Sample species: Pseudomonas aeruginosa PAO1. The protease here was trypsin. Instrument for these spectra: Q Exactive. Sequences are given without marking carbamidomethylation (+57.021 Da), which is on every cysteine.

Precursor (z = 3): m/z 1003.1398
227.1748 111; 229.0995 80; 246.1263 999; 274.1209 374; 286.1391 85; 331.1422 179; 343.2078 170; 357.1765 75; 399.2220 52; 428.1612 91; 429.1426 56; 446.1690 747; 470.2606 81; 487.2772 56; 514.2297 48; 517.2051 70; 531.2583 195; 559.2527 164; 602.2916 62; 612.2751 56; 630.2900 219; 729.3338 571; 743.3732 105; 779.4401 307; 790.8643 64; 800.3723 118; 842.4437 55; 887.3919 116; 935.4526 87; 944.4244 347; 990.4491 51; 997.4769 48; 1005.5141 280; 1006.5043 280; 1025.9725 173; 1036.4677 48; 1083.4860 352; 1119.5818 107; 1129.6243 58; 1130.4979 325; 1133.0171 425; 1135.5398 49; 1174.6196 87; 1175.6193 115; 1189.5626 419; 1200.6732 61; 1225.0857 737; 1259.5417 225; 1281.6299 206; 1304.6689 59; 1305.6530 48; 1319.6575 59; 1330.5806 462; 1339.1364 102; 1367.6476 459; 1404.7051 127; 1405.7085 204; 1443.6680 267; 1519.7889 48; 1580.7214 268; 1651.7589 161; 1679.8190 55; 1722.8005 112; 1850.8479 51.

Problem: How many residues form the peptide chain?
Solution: 28 residues in total.

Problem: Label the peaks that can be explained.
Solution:
- y(3) +PAR, 343.2078
- y(6) +PCE, 729.3338
- y(7) +A, 800.3723
- y(8) +S, 887.3919
- y(9) +G, 944.4244
- y(10) +W, 1130.4979
- y(11) +E, 1259.5417
- y(12) +A, 1330.5806
- y(13) +L, 1443.6680
- y(14) +H, 1580.7214
- y(14)^2, 790.8643
- y(15) +A, 1651.7589
- y(16) +A, 1722.8005
- y(17) +Q, 1850.8479
- y(18)^2 +E, 990.4491
- y(19)^2 +A, 1025.9725
- y(20)^2 +D, 1083.4860
- y(21)^2 +V, 1133.0171
- y(22)^2 +L, 1189.5626
- y(23)^2 +A, 1225.0857
- y(24)^2 +I, 1281.6299
- y(25)^2 +D, 1339.1364
- y(26)^2 +G, 1367.6476
- b(2) +CL, 274.1209
- b(3) +G, 331.1422
- b(4) +D, 446.1690
- b(5) +I, 559.2527
- b(6) +A, 630.2900
- b(7) +L, 743.3732
- b(8) +V, 842.4437
- b(4)-H2O, 428.1612
- b(6)-H2O, 612.2751
- a(2), 246.1263
- a(5), 531.2583
- a(6), 602.2916
- internal LGD, 286.1391
- internal GDIA, 357.1765
- internal LGDI, 399.2220

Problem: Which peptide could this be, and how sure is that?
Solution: CLGDIALVDAEQAAHLAEWGSAPCEPAR
Confidence in the match: almost certain

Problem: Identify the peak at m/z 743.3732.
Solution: Peak m/z 743.3732 -> b(7): the first 7 residues (CLGDIAL), charge 1+.